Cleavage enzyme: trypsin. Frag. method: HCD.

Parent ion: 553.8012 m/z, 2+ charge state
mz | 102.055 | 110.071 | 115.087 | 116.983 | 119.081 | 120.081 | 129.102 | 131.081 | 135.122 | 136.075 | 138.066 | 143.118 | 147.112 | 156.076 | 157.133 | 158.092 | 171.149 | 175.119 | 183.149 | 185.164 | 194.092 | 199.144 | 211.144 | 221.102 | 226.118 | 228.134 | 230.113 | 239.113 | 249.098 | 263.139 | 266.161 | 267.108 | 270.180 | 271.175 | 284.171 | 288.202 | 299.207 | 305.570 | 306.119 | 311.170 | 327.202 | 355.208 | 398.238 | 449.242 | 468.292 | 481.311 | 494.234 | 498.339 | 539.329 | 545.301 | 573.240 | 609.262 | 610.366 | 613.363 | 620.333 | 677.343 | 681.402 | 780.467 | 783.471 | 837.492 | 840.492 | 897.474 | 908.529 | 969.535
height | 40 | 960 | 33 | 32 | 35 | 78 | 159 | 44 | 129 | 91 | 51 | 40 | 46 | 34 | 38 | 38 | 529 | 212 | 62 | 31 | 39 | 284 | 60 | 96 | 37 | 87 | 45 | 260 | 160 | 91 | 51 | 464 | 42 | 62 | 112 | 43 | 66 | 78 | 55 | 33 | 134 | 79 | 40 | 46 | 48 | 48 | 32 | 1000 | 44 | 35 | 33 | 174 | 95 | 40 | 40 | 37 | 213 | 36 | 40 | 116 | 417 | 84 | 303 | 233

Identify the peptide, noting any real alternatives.
HEGGIDPILR
How sure: almost certain

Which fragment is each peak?
imm E at 102.06, imm H at 110.07, y1-NH3 at 158.09, y1 at 175.12, internal PI-CO at 183.15, internal PI at 211.14, internal GGI at 228.13, a2 at 239.11, b2-H2O at 249.10, b2 at 267.11, y2-NH3 at 271.18, y2 at 288.20, b3-H2O at 306.12, y4-NH3 at 481.31, b5 at 494.23, y4 at 498.34, b6 at 609.26, y5 at 613.36, y7 at 783.47, y8 at 840.49, y9 at 969.54